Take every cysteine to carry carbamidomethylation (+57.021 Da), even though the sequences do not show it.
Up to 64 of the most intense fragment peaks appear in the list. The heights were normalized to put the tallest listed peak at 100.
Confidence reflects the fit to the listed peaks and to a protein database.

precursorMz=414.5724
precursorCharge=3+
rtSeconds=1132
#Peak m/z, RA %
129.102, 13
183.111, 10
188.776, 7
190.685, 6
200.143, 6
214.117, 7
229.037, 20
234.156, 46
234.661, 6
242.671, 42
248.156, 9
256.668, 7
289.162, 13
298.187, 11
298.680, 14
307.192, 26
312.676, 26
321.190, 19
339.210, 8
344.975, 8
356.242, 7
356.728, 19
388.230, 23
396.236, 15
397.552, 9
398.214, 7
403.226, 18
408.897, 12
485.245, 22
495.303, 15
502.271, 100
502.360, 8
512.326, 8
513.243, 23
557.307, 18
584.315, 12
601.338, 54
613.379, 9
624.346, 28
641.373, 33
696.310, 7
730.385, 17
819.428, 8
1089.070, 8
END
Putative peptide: KRQVEVNVRN - 99%
Intensity explained: 57%; Protein match: Hepatocyte growth factor-regulated tyrosine kinase substrate (HGS, O14964); Location: 97-106; Taxon: Homo sapiens; Order not fixed by the main ion series: R2-V4, R9-N10
Marked peaks:
y2	289.162
y3	388.230
y4	502.271
y5	601.338
y6	730.385
y9^2+	557.307
b4	512.326
b4^2+	256.668
b5	641.373
b5^2+	321.190
y4-NH3	485.245
y5-NH3	584.315
b3-NH3	396.236
b4-NH3	495.303
b4-NH3^2+	248.156
b5-NH3	624.346
b5-NH3^2+	312.676
a5	613.379
prec-NH3^3+	408.897
internal VN	214.117

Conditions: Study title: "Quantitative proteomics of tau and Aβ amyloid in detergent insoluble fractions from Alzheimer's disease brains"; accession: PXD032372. Source species: Homo sapiens. The sample: material: frontal cortex; clinical group: Alzheimer's disease. Proteins were subjected to digestion with Lys-N. Mass spectrometer Orbitrap Eclipse, fragmentation HCD.